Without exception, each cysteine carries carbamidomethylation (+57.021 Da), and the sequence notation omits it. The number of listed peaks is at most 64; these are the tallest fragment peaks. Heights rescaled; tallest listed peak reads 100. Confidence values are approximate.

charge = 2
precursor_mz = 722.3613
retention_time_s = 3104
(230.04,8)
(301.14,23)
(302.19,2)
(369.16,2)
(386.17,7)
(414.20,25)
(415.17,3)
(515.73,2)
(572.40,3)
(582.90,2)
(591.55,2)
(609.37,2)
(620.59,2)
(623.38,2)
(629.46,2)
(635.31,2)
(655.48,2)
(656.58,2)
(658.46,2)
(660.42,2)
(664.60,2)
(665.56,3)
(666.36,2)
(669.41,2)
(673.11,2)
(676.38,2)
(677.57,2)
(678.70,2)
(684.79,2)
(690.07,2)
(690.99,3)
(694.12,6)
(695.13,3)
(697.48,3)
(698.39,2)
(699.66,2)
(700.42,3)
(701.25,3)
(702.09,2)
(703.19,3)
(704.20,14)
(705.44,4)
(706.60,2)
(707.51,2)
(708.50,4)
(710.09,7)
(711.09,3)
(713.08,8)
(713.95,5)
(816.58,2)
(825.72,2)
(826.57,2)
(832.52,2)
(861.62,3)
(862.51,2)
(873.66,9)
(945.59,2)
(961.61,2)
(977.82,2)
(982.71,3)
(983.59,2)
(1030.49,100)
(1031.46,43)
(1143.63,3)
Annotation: 1030.49 [y9], 515.73 [y9^2+], 1143.63 [y10], 230.04 [b2], 301.14 [b3], 414.20 [b4], 707.51 [b7-18], 708.50 [b7-17], 386.17 [a4], 697.48 [a7], 415.17 [b4 isotope], 1031.46 [y9 isotope]
Best hit: DNAIPTIFDLTSH
Match probability: 99%
Modified residues: none | Calculated monoisotopic mass: 1442.7042 Da | Precursor mass error: +2.7 ppm | Intensity explained: 60% | Bonds covered: 3 of 12 | Measured neutral mass: 1442.708 Da | Cleavage: one end was not made by the enzyme

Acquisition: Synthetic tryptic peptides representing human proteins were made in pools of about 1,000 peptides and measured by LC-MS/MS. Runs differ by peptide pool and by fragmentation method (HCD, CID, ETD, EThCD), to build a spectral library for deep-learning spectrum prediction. The sample: run type: standard; material: synthetic tryptic peptide pool. Precursors were fragmented using CID; instrument: Orbitrap Fusion ETD. Low-resolution MS/MS; allow 0.5 m/z on fragment masses. The sample consists of synthetic peptides.